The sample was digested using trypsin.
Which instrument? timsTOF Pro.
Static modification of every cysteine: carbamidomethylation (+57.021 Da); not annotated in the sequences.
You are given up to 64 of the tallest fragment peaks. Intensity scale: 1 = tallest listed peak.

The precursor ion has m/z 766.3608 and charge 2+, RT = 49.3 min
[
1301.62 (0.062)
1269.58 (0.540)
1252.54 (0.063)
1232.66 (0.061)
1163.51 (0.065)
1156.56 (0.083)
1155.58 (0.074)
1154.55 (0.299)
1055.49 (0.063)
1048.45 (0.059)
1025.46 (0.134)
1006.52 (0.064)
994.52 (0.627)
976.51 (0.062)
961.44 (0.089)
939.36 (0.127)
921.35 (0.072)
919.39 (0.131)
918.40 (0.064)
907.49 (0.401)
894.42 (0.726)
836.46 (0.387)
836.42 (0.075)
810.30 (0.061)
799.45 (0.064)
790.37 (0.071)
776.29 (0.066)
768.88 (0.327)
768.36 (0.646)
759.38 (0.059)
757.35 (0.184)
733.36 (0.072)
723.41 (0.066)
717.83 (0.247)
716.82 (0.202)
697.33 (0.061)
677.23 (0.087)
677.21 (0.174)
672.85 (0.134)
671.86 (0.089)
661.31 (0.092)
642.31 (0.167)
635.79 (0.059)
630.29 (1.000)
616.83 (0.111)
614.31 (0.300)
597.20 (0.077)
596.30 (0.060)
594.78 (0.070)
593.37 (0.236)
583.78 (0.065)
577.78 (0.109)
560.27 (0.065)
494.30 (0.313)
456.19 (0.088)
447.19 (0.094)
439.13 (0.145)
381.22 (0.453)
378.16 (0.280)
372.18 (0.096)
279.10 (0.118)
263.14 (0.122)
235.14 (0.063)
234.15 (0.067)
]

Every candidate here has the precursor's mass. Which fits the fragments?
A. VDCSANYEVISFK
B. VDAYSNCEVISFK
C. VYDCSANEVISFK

C
The b and y ion matches total 6 for A, 6 for B and 14 for C.

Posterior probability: 99%
Peak annotations:
994.52 → y9
1269.58 → y11
381.22 → y3
907.49 → y8
836.46 → y7
494.30 → y4
1154.55 → y10
378.16 → b3
593.37 → y5
716.82 → y12(2+)
757.35 → p-H2O(2+)
939.36 → b8
263.14 → b2
279.10 → internal YD
577.78 → y10(2+)
921.35 → b8-H2O
235.14 → a2
1252.54 → y11-NH3
976.51 → y9-H2O
810.30 → b7